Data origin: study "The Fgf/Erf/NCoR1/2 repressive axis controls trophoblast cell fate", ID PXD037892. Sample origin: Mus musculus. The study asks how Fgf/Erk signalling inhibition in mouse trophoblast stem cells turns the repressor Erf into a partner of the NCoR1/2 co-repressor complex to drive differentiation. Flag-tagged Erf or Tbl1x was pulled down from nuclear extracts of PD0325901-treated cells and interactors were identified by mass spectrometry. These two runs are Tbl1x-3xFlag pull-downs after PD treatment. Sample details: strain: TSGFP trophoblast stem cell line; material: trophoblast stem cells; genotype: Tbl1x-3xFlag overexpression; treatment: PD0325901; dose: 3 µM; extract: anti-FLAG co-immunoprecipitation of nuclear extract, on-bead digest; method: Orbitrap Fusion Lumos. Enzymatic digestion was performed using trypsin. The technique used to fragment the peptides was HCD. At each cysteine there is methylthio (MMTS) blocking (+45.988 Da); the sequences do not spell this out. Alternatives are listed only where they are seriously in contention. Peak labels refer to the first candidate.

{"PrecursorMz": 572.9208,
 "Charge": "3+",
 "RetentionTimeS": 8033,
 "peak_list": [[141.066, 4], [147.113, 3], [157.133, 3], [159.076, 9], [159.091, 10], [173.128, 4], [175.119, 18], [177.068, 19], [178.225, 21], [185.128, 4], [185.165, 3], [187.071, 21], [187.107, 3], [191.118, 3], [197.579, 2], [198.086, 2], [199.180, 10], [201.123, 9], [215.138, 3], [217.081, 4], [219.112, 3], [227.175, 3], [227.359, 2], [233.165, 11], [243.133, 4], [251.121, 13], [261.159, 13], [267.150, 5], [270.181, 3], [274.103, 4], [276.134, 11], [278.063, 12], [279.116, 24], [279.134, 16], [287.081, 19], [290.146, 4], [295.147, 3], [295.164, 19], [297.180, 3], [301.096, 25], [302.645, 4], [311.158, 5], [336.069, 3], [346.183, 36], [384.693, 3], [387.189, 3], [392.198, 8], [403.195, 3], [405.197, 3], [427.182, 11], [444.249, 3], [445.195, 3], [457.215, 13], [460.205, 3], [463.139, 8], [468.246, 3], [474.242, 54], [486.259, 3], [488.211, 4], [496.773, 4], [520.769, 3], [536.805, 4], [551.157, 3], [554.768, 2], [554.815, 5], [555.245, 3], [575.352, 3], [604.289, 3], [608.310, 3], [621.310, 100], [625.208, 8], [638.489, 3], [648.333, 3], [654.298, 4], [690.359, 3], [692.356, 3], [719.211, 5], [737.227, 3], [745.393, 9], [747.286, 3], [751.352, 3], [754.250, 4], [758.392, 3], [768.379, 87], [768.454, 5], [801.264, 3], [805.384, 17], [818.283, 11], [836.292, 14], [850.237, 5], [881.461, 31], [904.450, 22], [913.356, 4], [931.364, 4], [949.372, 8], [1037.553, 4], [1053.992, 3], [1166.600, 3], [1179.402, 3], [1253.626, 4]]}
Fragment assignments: a2 159.08; y1 175.12; b2 187.07; int. SE 217.08; int. LF-CO 233.17; int. LF 261.16; int. GVL 270.18; int. SEG 274.10; int. FQ 276.13; int. CQ 278.06; y5-NH3++ 302.65; y5++ 311.16; b3 336.07; y3 346.18; y6++ 384.69; y4-NH3 457.22; y4 474.24; b5 551.16; y5-NH3 604.29; y5 621.31; b7-H2O 719.21; b7 737.23; y6-NH3 751.35; y6 768.38; b8-H2O 818.28; b8 836.29; y7 881.46; b9-H2O 931.36; b9 949.37; y9 1037.55; y10 1166.60; y11 1253.63
Call: GECQSEGVLFFQGNR
Certainty: 0.99
Formula: C72H109N21O24S2 | Calculated mass: 1715.7396 Da | Precursor mass error: +0.6 ppm | Bonds covered: 12 of 14 | Neutral mass: 1715.741 Da